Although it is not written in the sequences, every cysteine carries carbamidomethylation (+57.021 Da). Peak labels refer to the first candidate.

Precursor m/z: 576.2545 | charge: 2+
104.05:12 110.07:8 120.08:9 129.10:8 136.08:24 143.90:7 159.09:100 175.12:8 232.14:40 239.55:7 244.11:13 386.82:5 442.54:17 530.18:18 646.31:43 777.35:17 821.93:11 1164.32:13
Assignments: 175.12 y1 +R, 232.14 y2 +G, 646.31 y6, 777.35 y7 +M, 244.11 internal GW, 104.05 immonium M, 159.09 immonium W
Best candidate: MGWMTTPDGR - 90%
Modified residues: none | Cleavages seen: 4 of 9 | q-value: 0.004 | Neutral mass: 1150.494 Da | Stretches of unproven order: M1-W3, T5-D8

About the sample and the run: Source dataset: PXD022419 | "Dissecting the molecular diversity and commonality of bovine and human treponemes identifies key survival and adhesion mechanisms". Experimental condition: material: cell pellet. Cleaved with trypsin. Source instrument: Q Exactive.